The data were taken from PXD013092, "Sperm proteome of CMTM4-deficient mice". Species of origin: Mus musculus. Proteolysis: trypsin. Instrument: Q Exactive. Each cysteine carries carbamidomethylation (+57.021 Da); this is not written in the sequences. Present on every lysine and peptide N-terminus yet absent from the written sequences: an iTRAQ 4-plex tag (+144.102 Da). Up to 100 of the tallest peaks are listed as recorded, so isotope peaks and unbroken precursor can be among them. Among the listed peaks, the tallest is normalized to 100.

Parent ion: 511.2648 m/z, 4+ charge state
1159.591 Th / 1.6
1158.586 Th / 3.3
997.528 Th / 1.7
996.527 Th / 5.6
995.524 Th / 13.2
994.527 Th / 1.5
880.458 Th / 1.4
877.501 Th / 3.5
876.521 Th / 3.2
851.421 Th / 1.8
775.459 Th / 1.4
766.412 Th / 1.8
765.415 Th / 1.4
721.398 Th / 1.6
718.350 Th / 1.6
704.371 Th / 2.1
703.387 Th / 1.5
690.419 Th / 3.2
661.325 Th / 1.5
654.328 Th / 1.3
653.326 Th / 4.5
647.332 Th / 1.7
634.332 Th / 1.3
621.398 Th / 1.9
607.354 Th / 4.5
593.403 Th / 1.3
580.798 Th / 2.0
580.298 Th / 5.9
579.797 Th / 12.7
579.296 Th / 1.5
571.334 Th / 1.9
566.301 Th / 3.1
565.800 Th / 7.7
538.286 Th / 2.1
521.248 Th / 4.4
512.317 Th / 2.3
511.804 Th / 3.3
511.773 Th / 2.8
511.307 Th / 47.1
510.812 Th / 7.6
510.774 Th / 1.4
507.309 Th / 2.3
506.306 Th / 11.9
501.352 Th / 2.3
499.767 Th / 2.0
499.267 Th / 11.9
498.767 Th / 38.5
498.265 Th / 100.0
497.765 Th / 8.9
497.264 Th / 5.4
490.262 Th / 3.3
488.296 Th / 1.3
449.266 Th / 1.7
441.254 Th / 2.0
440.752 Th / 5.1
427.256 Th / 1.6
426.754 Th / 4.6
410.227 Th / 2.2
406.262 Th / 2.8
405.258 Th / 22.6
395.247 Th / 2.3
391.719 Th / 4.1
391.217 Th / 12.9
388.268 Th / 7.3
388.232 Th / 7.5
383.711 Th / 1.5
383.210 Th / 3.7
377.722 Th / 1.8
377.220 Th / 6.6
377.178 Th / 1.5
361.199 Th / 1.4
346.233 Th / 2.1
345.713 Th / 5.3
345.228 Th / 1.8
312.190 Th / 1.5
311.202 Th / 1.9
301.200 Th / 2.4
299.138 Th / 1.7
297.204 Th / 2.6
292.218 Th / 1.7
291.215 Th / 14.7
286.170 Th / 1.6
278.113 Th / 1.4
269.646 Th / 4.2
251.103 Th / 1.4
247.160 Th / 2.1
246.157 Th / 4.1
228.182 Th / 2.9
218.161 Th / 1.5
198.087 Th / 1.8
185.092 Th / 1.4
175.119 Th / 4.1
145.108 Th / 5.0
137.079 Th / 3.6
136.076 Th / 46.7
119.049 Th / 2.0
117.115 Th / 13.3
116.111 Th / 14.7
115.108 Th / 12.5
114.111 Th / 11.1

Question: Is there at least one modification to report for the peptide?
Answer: No reportable modification.

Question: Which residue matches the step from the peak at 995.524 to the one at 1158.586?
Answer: Observed 163.062, residue mass 163.063, matched to tyrosine (Y).

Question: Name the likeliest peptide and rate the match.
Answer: KGFCVDYYNTTNK
Assignment confidence: 0.99
Lower-ranked matches: none close

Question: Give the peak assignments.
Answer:
ion	m/z
b6(2+)	498.265
immonium Y	136.076
b6(2+) isotope	498.767
y2	405.258
y1	291.215
tag reporter	116.111
tag reporter	117.115
b6	995.524
b4(2+)	391.217
b7(2+)	579.797
tag reporter	115.108
y3	506.306
b6(2+) 2nd isotope	499.267
tag reporter	114.111
y2-NH3	388.232
b7(2+) isotope	580.298
b6 isotope	996.527
b5(2+)	440.752
cleaved tag	145.108
y4	607.354
b4(2+) isotope	391.719
immonium Y isotope	137.079
b7	1158.586
y2 isotope	406.262
y3 isotope	507.309
y5-NH3	704.371
b6(2+) 3rd isotope	499.767
b7(2+) 2nd isotope	580.798
b5(2+) isotope	441.254
b3(2+)	311.202
b3	621.398
y1 isotope	292.218
b6 2nd isotope	997.528
y5	721.398
b7 isotope	1159.591
b9(2+)	718.350
b8(2+)	661.325
y5-H2O	703.387
int(YN)	278.113
y5(2+)	361.199
y3-H2O	488.296
a3	593.403

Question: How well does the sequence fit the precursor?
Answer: The calculated m/z comes out at 511.2649, for an error of -0.2 ppm.

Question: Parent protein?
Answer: A-kinase anchor protein 3 (Akap3, O88987), residues 80 to 92.